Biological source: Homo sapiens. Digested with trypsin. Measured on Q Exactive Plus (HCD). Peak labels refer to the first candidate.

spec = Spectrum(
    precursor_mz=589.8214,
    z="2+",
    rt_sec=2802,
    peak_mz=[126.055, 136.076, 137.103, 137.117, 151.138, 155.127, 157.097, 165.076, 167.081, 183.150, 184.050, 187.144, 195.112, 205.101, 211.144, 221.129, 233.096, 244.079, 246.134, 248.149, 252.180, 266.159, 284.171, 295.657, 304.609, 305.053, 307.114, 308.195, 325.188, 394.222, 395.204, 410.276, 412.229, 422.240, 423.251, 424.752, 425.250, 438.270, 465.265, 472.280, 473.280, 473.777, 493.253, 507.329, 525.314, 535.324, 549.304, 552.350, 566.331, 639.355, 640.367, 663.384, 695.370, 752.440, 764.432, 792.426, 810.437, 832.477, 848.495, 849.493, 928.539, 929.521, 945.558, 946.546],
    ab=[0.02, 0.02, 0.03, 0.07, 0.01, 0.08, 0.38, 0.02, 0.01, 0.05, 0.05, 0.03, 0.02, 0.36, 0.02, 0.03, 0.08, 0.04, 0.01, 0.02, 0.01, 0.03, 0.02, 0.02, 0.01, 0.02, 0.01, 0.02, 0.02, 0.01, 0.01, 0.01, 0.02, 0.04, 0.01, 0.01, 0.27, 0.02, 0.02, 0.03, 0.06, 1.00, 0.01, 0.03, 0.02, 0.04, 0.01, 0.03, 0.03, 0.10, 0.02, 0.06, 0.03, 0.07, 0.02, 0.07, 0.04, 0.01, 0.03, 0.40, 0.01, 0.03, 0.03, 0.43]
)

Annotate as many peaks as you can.
137.117 = y1-H2O, 155.127 = y1, 183.150 = int(PI-CO), 195.112 = int(PP), 205.101 = a2, 211.144 = int(PI), 233.096 = b2, 266.159 = y2-H2O, 284.171 = y2, 308.195 = int(PPI), 325.188 = int(PIN), 394.222 = y3-H2O, 395.204 = y3-NH3, 412.229 = y3, 422.240 = int(PPIN), 425.250 = y7++, 438.270 = int(PINL), 465.265 = y8-NH3++, 473.777 = y8++, 525.314 = y4, 535.324 = int(PPINL), 566.331 = int(PINLQ), 639.355 = y5, 663.384 = int(PPINLQ), 695.370 = int(PINLQE), 752.440 = y6, 849.493 = y7, 928.539 = y8-H2O, 929.521 = y8-NH3, 946.546 = y8

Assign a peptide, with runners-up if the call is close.
1. TMPPINLQEK[Label:13C(6)15N(2)] (secure)

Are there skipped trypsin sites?
Zero.

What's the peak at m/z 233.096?
The peak at m/z 233.096 is b2: the first 2 residues (TM), charge 1+.